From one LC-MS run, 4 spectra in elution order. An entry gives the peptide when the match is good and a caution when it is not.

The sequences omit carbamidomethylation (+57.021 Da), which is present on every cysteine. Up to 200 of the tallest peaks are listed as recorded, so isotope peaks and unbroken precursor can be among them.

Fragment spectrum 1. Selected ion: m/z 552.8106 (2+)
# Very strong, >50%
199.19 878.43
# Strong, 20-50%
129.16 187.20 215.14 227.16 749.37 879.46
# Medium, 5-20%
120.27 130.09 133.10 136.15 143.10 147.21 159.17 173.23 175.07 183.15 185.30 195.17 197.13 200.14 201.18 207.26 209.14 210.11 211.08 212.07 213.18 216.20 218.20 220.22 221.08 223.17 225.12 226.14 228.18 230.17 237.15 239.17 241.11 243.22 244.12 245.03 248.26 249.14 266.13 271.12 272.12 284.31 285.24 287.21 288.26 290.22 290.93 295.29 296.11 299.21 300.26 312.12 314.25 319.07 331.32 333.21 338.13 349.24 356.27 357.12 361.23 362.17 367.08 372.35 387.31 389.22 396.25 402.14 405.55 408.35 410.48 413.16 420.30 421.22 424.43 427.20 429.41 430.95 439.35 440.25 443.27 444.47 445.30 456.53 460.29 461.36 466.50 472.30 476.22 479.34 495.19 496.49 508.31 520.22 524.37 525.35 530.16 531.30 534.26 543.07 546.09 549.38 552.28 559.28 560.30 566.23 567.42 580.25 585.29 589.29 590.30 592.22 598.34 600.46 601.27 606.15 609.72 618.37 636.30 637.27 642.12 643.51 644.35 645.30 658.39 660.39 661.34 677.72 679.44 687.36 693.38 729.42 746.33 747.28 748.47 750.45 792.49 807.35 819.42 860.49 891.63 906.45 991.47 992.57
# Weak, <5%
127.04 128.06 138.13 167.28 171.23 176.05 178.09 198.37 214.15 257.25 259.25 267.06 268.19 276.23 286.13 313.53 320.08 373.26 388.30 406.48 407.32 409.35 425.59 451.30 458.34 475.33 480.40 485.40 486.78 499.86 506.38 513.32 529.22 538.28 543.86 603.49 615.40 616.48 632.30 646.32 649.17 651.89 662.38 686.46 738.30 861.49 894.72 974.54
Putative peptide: IIELSQ(+0.98)TTAK (95%)
Calculated mass: 1103.6074 Da
Error: -0.7 ppm
Matched peaks:
129.16,y(1)-H2O
147.21,y(1)
199.19,a(2)
209.14,b(2)-H2O
218.20,y(2)
227.16,b(2)
319.07,y(3) or y(6)++
356.27,b(3)
420.30,y(4)
451.30,b(4)-H2O
496.49,y(9)++
538.28,b(5)-H2O
549.38,y(5)
636.30,y(6)
637.27,y(6) M+1
749.37,y(7)
750.45,y(7) M+1
878.43,y(8)
879.46,y(8) M+1
991.47,y(9)
992.57,y(9) M+1

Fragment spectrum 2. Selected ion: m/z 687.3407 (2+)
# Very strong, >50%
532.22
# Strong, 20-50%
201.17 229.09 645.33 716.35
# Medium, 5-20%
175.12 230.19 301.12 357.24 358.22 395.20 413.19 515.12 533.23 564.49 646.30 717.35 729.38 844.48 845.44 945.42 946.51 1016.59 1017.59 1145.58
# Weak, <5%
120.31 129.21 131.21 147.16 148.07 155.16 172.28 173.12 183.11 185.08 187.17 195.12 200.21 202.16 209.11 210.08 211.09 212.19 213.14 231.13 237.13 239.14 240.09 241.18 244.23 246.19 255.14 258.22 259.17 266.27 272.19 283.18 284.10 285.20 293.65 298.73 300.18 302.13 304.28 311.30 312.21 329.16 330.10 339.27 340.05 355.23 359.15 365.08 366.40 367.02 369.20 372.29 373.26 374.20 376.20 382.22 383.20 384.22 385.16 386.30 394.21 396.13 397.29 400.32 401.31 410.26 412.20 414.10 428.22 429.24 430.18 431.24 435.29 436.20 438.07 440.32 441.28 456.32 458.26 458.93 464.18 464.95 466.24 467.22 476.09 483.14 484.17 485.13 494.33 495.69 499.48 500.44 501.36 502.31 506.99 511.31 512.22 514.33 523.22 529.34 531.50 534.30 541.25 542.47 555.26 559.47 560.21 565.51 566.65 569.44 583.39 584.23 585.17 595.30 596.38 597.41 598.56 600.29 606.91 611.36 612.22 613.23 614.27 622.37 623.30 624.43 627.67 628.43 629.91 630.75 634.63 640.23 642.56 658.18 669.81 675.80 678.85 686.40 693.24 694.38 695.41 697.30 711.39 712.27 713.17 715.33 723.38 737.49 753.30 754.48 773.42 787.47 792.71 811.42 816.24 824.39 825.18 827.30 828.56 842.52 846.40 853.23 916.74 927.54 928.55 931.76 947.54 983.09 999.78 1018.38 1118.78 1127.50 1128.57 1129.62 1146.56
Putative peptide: VEQ(+0.98)ATQAIPMER (90%); alternatively VEQATQ(+0.98)AIPMER (5%)
The fragments leave the site open.
Calculated mass: 1372.6657 Da
Error: +0.9 ppm
Matched peaks for the first candidate:
175.12,y(1)
201.17,a(2)
229.09,b(2)
304.28,y(2)
330.10,a(3)
358.22,b(3)
359.15,b(3) M+1
412.20,b(4)-NH3
429.24,b(4)
435.29,y(3)
512.22,b(5)-H2O
532.22,y(4)
533.23,y(4) M+1
640.23,b(6)-H2O
645.33,y(5)
646.30,y(5) M+1
711.39,b(7)-H2O
716.35,y(6)
717.35,y(6) M+1
729.38,b(7)
824.39,b(8)-H2O
842.52,b(8)
844.48,y(7)
945.42,y(8)
946.51,y(8) M+1
1016.59,y(9)
1145.58,y(10)
1146.56,y(10) M+1

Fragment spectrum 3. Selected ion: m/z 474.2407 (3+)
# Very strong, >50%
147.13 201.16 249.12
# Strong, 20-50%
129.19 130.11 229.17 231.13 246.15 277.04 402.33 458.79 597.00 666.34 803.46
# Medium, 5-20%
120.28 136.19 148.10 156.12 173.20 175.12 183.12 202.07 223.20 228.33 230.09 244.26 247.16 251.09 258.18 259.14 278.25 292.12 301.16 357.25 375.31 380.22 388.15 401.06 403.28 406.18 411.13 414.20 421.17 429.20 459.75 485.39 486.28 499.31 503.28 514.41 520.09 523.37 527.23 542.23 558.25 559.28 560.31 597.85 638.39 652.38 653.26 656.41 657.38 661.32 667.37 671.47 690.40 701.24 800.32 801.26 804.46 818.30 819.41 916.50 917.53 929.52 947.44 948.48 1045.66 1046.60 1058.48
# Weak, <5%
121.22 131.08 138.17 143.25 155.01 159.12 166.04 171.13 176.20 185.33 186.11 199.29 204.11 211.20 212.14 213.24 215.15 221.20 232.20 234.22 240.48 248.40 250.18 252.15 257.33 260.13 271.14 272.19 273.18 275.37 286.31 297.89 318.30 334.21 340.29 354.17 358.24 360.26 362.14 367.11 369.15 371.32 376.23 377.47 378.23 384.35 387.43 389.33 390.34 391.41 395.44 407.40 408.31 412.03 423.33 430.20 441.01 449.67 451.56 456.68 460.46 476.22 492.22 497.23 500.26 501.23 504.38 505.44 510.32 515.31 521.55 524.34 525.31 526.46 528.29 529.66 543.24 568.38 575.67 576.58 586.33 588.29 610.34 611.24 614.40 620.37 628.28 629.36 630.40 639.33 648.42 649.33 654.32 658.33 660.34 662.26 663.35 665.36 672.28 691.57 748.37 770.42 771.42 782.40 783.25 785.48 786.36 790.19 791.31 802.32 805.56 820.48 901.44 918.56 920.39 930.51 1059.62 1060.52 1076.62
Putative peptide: VQ(+0.98)FELHYQEVK (98%)
Calculated mass: 1419.7034 Da
Error: -2.2 ppm
Matched peaks:
129.19,y(1)-H2O
136.19,immonium Y
147.13,y(1)
201.16,a(2)
229.17,b(2)
246.15,y(2)
357.25,y(3)-H2O
375.31,y(3)
402.33,y(6)++
458.79,y(7)++
486.28,y(4)-NH3
503.28,y(4)
504.38,y(4) M+1
514.41,y(8)-H2O++
597.00,y(9)++
652.38,y(10)-H2O++
661.32,y(10)++
666.34,y(5)
667.37,y(5) M+1
803.46,y(6)
804.46,y(6) M+1
916.50,y(7)
917.53,y(7) M+1
1046.60,b(8)

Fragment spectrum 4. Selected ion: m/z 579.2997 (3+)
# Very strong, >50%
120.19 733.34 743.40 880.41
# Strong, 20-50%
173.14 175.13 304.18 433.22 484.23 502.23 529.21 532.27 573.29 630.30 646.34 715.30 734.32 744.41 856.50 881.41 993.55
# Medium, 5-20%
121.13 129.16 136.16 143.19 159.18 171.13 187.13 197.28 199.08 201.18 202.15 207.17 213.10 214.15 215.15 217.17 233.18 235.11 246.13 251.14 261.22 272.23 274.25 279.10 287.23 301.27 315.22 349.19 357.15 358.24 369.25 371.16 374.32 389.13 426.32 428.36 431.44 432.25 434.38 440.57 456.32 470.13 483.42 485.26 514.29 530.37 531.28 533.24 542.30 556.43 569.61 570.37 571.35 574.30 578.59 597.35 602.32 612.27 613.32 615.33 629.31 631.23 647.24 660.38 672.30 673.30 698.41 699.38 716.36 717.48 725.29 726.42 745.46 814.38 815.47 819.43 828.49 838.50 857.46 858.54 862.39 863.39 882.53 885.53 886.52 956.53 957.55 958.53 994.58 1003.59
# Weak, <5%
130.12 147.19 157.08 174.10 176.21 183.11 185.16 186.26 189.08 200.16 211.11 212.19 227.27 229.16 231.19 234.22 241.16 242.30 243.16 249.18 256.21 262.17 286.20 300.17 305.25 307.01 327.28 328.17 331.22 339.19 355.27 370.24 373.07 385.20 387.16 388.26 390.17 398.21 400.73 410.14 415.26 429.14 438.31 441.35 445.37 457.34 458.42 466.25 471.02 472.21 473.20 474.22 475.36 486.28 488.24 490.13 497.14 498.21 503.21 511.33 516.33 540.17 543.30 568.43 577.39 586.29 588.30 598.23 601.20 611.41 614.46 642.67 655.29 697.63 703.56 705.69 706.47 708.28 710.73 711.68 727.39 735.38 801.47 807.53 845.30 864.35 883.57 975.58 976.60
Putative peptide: KIDGDTIIFSNVQ(+0.98)ER (80%); alternatively KIDGDTIIFSN(+0.98)VQER (20%)
The fragments leave the site open.
Matched peaks for the first candidate:
120.19,immonium F
175.13,y(1)
304.18,y(2)
357.15,b(3)
433.22,y(3)
434.38,y(3) M+1
502.23,b(9)++
529.21,b(5)
530.37,b(5) M+1
532.27,y(4)
533.24,y(4) M+1
602.32,a(6)
612.27,b(6)-H2O
630.30,b(6)
631.23,b(6) M+1
646.34,y(5)
647.24,y(5) M+1
715.30,y(6)-H2O
733.34,y(6)
734.32,y(6) M+1
743.40,b(7)
744.41,b(7) M+1
856.50,b(8)
857.46,b(8) M+1
863.39,y(7)-NH3
864.35,y(7)-NH3 M+1
880.41,y(7)
881.41,y(7) M+1
993.55,y(8)
994.58,y(8) M+1
1003.59,b(9)

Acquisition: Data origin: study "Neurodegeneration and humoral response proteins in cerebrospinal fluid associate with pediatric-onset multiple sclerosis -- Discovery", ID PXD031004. In terms of species, the sample is from Homo sapiens. Recorded for this sample: material: cerebrospinal fluid; time: first demyelinating attack. Proteins were proteolysed with trypsin. These spectra were measured on Orbitrap Fusion. MS2 resolution: low (0.5 m/z tolerance).